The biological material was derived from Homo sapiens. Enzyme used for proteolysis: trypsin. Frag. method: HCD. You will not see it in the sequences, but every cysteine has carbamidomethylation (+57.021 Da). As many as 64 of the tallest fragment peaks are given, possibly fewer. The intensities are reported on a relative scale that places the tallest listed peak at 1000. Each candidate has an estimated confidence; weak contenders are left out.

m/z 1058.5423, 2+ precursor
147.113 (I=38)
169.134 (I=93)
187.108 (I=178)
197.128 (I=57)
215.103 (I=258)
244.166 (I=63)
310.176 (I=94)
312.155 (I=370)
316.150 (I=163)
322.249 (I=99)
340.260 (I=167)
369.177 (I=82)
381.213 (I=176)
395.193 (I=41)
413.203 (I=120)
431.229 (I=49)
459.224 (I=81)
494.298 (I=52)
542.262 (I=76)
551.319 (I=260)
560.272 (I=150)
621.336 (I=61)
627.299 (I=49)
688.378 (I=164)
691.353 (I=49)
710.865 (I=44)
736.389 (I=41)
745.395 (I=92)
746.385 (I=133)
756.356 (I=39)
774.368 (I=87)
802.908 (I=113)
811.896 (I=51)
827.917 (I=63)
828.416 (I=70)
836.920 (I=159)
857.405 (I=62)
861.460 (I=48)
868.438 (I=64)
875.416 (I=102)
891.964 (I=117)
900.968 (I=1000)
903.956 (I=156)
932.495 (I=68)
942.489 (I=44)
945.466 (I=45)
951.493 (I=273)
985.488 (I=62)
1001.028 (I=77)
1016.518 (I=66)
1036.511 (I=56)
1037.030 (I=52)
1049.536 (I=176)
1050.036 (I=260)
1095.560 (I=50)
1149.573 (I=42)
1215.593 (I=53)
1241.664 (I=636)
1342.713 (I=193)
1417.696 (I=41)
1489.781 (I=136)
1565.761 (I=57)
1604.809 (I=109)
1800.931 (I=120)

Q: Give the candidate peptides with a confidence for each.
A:
  DVTPVDFTPKDNVHGLAYK | 0.99

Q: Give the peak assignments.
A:
| m/z | ion |
|---|---|
| 147.113 | y_1+ |
| 310.176 | y_2+ |
| 381.213 | y_3+ |
| 494.298 | y_4+ |
| 551.319 | y_5+ |
| 688.378 | y_6+ |
| 1016.518 | y_9+ |
| 1241.664 | y_11+ |
| 621.336 | y_11++ |
| 1342.713 | y_12+ |
| 1489.781 | y_13+ |
| 745.395 | y_13++ |
| 1604.809 | y_14+ |
| 802.908 | y_14++ |
| 1800.931 | y_16+ |
| 900.968 | y_16++ |
| 951.493 | y_17++ |
| 1001.028 | y_18++ |
| 215.103 | b_2+ |
| 316.150 | b_3+ |
| 413.203 | b_4+ |
| 627.299 | b_6+ |
| 774.368 | b_7+ |
| 875.416 | b_8+ |
| 1215.593 | b_11+ |
| 1565.761 | b_14+ |
| 811.896 | b_15++ |
| 868.438 | b_16++ |
| 903.956 | b_17++ |
| 985.488 | b_18++ |
| 736.389 | y_13-H2O++ |
| 891.964 | y_16-H2O++ |
| 942.489 | y_17-H2O++ |
| 395.193 | b_4-H2O+ |
| 756.356 | b_7-H2O+ |
| 857.405 | b_8-H2O+ |
| 187.108 | a_2+ |
| 1049.536 | precursor-H2O++ |
| 1050.036 | precursor-NH3++ |
| 169.134 | int PV-CO |
| 197.128 | int PV |
| 312.155 | int PVD |
| 459.224 | int PVDF |
| 560.272 | int PVDFT |
| 691.353 | int PKDNVH |

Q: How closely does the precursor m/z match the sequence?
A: +3.0 ppm, based on a calculated m/z of 1058.5391.

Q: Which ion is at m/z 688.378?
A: It is y_6+ at m/z 688.378: the last 6 residues (HGLAYK), charge 1+.

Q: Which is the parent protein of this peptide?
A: G patch domain-containing protein 1 (GPATCH1, Q9BRR8), residues 221 to 239.

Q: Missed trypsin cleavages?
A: 1, after K10.